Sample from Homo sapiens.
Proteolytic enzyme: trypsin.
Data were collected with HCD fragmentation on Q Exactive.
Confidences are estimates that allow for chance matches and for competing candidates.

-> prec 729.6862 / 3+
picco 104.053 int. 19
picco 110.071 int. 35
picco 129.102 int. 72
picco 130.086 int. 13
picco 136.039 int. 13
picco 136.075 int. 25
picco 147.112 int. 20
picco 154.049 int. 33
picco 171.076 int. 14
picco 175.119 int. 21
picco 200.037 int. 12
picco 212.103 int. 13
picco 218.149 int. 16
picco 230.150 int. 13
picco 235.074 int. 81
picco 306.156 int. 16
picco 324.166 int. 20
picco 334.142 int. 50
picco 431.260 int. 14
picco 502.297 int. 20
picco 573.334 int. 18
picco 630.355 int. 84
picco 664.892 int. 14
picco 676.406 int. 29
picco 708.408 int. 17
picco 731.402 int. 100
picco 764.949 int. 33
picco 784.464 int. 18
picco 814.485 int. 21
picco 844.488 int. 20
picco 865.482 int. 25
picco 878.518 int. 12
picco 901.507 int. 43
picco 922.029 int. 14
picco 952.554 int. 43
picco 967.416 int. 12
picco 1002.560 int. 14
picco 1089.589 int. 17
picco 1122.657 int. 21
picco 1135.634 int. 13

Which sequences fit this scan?
SM[+15.9949]VMGTKDTMSTGLTGAANVAK (confidence 99%)

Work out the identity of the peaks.
147.112 y1 +K, 218.149 y2 +A, 431.260 y4 +NV, 502.297 y5 +A, 573.334 y6 +A, 630.355 y7 +G, 731.402 y8 +T, 844.488 y9 +L, 901.507 y10 +G, 1002.560 y11 +T, 1089.589 y12 +S, 235.074 b2 +SM[+15.9949], 334.142 b3 +V, 967.416 b9, 129.102 y1-H2O, 130.086 y1-NH3, 171.076 b2-CH4SO, 230.150 int(TK), 104.053 M immonium

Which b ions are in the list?
b2, b3 and b9.

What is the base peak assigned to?
The annotation at m/z 731.402 is y8, which stands for the last 8 residues (TGAANVAK), charge 1+.

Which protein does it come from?
Perilipin-4 (PLIN4, Q96Q06), residues 394 to 415.